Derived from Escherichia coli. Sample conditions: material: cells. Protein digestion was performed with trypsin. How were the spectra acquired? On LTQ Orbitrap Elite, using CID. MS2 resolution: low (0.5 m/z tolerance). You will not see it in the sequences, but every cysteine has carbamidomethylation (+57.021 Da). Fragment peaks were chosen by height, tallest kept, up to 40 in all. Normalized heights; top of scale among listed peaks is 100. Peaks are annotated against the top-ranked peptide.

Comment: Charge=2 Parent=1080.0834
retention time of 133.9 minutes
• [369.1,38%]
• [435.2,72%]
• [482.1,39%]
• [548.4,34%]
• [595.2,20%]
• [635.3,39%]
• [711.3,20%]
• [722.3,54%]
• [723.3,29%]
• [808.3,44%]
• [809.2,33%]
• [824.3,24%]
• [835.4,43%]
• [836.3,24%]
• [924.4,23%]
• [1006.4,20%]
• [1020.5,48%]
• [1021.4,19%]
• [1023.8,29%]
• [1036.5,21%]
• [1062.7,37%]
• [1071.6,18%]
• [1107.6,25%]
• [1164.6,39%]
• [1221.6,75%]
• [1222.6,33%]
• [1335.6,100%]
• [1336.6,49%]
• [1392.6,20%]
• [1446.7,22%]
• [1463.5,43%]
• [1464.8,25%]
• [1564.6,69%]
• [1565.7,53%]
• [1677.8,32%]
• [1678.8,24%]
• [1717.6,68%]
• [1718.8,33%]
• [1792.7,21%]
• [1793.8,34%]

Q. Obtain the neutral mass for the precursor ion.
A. The calculation (m/z − 1.00728) × 2 returns 2158.152 Da.

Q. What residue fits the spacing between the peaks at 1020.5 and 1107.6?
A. The spacing comes out at 87.1. That corresponds to serine (S), residue mass 87.0.

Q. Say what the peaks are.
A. y(3)+ +FIR (435.2), y(4)+ +I (548.4), y(5)+ +S (635.3), y(6)+ +S (722.3), y(7)+ +L (835.4), y(9)+ +GQ (1020.5), y(10)+ +S (1107.6), y(11)+ +G (1164.6), y(12)+ +G (1221.6), y(13)+ +N (1335.6), y(14)+ +Q (1463.5), y(15)+ +T (1564.6), y(16)+ +I (1677.8), y(17)+ +D (1792.7), y(20)++ +PGV (1023.8), b(5)+ (482.1), b(6)+ +I (595.2), b(8)+ +TQ (824.3), y(14)-NH3+ (1446.7), y(6)+ 13C (723.3), y(7)+ 13C (836.3), y(9)+ 13C (1021.4), y(12)+ 13C (1222.6), y(13)+ 13C (1336.6), y(15)+ 13C (1565.7), y(16)+ 13C (1678.8)

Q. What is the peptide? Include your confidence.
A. {"LPGVDITQNGGSGQLSSIFIR": "99%"}

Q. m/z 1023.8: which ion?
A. For m/z 1023.8, the assignment is y(20)++: the last 20 residues (PGVDITQNGGSGQLSSIFIR), charge 2+.

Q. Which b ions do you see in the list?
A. b5, b6 and b8.

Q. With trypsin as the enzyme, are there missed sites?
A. No site was missed.

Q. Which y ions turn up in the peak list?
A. y3, y4, y5, y6, y7, y9, y10, y11, y12, y13, y14, y15, y16, y17 and y20.